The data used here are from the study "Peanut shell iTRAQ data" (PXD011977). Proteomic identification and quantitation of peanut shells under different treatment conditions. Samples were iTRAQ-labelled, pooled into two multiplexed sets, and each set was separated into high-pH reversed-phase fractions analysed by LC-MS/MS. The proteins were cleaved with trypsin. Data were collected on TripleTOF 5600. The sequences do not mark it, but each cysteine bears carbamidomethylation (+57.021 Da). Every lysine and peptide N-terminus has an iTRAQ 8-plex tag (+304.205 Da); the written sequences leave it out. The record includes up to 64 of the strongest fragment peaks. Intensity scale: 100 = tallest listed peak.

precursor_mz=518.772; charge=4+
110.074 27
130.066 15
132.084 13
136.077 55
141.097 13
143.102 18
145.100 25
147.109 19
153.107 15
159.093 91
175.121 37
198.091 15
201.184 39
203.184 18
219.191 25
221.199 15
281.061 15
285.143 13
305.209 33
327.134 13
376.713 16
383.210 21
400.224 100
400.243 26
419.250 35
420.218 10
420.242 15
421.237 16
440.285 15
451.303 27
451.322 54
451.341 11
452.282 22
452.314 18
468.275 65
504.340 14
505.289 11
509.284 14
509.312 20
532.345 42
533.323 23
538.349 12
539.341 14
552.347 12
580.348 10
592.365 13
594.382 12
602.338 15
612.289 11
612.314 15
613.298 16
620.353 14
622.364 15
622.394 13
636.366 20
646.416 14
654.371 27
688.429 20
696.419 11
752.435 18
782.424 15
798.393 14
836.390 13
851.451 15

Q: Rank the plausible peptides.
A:
1. YVSAGSIEYWPDPQR - very strong, 99%

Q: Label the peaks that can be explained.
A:
immonium Y 136.077
immonium W 159.093
y1 175.121
intact tag 305.209
y3-NH3 383.210
y3 400.224
a1 440.285
b1 468.275
a2 539.341
y5 612.314
b3-H2O 636.366
b3 654.371
b5 782.424
y6 798.393
b6-H2O 851.451

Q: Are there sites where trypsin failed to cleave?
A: No, none.